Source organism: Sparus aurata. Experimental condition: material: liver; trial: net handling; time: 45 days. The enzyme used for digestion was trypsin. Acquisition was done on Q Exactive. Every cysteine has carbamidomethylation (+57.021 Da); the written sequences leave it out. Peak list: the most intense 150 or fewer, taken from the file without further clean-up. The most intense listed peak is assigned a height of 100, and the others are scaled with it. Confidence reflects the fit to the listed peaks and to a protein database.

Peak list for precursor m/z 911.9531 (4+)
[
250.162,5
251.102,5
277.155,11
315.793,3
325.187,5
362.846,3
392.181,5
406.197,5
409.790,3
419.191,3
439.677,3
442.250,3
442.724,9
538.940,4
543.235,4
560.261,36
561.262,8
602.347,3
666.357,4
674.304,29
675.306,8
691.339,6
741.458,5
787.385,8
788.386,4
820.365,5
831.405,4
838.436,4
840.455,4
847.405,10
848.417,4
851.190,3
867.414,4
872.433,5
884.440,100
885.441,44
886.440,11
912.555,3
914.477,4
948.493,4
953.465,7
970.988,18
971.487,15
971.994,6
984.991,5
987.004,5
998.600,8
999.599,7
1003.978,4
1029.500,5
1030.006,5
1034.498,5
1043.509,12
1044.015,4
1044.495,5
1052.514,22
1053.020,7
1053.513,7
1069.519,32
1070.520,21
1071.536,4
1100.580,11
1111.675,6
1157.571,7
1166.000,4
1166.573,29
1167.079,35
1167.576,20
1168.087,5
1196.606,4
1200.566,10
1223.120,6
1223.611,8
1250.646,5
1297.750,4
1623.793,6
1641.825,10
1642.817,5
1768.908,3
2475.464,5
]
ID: VFN[Deamidated]GSGKPIDRGPSVLAEDYLDIMGQPINPQCR
Probability correct: 85%
Other contenders: n/a
Precursor error: +1.9 ppm | Matched intensity: 73% | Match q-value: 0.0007 | Residues the ladder does not order: V1-G4, S5-K7, P8-D19, L21-D22, G25-Q26, P30-C32
Fragment assignments: 560.261 [y4]; 674.304 [y5]; 787.385 [y6]; 884.440 [y7]; 442.724 [y7²⁺]; 1069.519 [y9]; 1200.566 [y10]; 419.191 [b4]; 691.339 [b7]; 970.988 [b19²⁺]; 1052.514 [b20²⁺]; 1166.573 [b22²⁺]; 1223.120 [b23²⁺]; 953.465 [b27³⁺]; 1157.571 [b32³⁺]; 543.235 [y4-NH3]; 867.414 [y7-NH3]; 1043.509 [b20-H2O²⁺]; 277.155 [int YL]; 325.187 [int PIN]; 392.181 [int DYL]; 561.262 [y4+i]; 675.306 [y5+i]; 788.386 [y6+i]; 885.441 [y7+i]; 886.440 [y7+2i]; 971.487 [b19²⁺+i]; 971.994 [b19²⁺+2i]; 1044.015 [b20-H2O²⁺+i]; 1053.020 [b20²⁺+i]; 1053.513 [b20²⁺+2i]; 1070.520 [y9+i]; 1167.079 [b22²⁺+i]; 1167.576 [b22²⁺+2i]; 1168.087 [b22²⁺+3i]; 1223.611 [b23²⁺+i]